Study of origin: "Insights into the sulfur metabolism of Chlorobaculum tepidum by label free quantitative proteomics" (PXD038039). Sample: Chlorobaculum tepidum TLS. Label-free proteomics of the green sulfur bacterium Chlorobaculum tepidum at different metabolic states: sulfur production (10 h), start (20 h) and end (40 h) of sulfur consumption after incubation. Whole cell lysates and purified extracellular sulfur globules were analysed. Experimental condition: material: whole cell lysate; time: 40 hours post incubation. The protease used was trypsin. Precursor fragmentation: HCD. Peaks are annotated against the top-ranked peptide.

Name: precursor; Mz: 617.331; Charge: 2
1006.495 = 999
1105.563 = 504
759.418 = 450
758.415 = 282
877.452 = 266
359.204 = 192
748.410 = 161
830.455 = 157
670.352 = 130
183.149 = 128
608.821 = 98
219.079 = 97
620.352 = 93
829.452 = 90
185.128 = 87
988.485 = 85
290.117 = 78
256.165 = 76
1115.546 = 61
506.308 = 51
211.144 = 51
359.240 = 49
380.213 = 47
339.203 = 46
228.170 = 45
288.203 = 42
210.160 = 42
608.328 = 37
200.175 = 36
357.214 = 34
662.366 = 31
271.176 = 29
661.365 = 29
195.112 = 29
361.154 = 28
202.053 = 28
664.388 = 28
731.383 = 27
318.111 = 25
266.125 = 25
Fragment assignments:
- 288.20: y2+ +IR
- 359.24: y3+ +A
- 506.31: y4+ +F
- 620.35: y5+ +N
- 748.41: y6+ +Q
- 877.45: y7+ +E
- 1006.50: y8+ +E
- 1105.56: y9+ +V
- 228.17: b2+ +KV
- 357.21: b3+ +E
- 271.18: y2-NH3+
- 731.38: y6-NH3+
- 988.49: y8-H2O+
- 210.16: b2-H2O+
- 211.14: b2-NH3+
- 339.20: b3-H2O+
- 200.18: a2+
- 608.33: precursor-H2O++
- 608.82: precursor-NH3++
Top candidate: KVEEQNFAIR (0.99)
Molecular formula: C54H88N16O17
Theoretical neutral mass: 1232.6513 Da
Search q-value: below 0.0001
Protein: Protein translocase subunit SecA (secA, Q8KD18)
Position in protein: 754-763
Taxon: Chlorobaculum tepidum
Observed mass: 1232.647 Da
Residues whose order the peaks leave open: I9-R10
Probable second peptide in the scan: IAAM(ox)APGSSAAIR [z=2] - b2+ 185.13, b3+ 256.17, y7+ 661.37, y8+ 758.42, y9+ 829.45